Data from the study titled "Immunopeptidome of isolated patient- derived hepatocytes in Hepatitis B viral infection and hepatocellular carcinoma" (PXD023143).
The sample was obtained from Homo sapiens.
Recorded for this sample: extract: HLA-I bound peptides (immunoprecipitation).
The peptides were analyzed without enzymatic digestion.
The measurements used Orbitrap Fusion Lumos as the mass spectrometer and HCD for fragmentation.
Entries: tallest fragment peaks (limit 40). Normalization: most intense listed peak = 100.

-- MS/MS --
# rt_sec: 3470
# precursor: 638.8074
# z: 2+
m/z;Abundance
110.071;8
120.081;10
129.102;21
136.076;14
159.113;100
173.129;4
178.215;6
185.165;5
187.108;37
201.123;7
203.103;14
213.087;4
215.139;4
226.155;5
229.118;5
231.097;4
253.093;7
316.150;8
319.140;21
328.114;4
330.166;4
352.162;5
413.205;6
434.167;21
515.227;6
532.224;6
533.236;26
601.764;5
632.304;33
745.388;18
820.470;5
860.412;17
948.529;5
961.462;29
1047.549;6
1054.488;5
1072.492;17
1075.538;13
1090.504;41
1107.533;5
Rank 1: SVETDIVVDHY
Est. probability: 0.99
Could also be: nothing close
Mods: none
Explained intensity: 81%
Organism: Homo sapiens
Precursor neutral mass: 1275.600 Da
Stretches of unproven order: S1-V2, H10-Y11
Identified fragments:
319.140	y2
434.167	y3
533.236	y4
632.304	y5
745.388	y6
860.412	y7
961.462	y8
1090.504	y9
187.108	b2
316.150	b3
532.224	b5
515.227	y4-H2O
1072.492	y9-H2O
159.113	a2
201.123	int. VE-CO
203.103	int. ET-CO
213.087	int. ET-H2O
229.118	int. VE
231.097	int. ET
253.093	int. DH
330.166	int. VET
352.162	int. VDH
110.071	imm. H
136.076	imm. Y